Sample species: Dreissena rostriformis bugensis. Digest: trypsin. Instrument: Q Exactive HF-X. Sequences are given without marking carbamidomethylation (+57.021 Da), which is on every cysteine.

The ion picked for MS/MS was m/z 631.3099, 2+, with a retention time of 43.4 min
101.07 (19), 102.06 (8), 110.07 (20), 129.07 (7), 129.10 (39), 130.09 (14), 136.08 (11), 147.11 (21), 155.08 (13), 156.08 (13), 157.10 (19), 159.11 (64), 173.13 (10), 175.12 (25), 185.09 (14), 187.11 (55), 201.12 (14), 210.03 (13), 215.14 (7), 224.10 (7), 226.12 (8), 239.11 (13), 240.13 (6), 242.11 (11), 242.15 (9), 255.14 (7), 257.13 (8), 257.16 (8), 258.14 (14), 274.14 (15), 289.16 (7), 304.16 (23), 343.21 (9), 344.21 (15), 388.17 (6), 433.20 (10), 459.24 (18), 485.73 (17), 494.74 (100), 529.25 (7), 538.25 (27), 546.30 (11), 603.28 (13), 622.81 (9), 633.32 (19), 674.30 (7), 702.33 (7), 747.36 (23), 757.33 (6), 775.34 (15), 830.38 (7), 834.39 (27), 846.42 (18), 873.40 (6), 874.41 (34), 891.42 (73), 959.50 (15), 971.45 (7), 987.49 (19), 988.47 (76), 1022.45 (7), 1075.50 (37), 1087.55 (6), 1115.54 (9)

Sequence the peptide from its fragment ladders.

The precursor at m/z 631.3099 with charge 2+ has a neutral mass of 1260.605 Da.

y ladder as read from the C-terminus, with water plus a proton (19.018) as the base:
y1 175.12: +156.10 = R
y2 304.16: +129.04 = E
y3 433.20: +129.04 = E
y5 633.32: +200.12 = a gap that fits L/I + S, or T + V (order open)
y6 747.36: +114.04 = N
y7 834.39: +87.03 = S
y8 891.42: +57.03 = G
y9 988.47: +97.05 = P
y10 1075.50: +87.03 = S
Delta (MH+ - last y): 186.11 = a gap that fits S + V (order open)

b series from the N-terminal end, starting value H+ (1.007):
b2 187.11: +186.10 = a gap that fits S + V (order open)
b3 274.14: +87.03 = S

Putting the steps together: (186.10 Da)SPGSN(200.12 Da)EER. This is not a full sequence.

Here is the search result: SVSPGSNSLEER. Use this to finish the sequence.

- SV: calculated 186.100, observed 186.10
- SL: calculated 200.116, observed 200.12
Its calculated mass is 1260.595 Da, and the precursor gives 1260.605.

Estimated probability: 90%
Peak identities: immonium E at 102.06 | internal PG at 155.08 | internal SP-CO at 157.10 | a2 at 159.11 | internal SL-CO at 173.13 | y1 at 175.12 | internal SP at 185.09 | b2 at 187.11 | internal SL at 201.12 | internal SPG-H2O at 224.10 | internal SPG at 242.11 | b3 at 274.14 | y2 at 304.16 | y3 at 433.20 | y9-H2O²⁺ at 485.73 | y9²⁺ at 494.74 | y10-H2O²⁺ at 529.25 | y10²⁺ at 538.25 | y5 at 633.32 | y6 at 747.36 | y7 at 834.39 | y8-H2O at 873.40 | y8 at 891.42 | y9-NH3 at 971.45 | y9 at 988.47 | y10 at 1075.50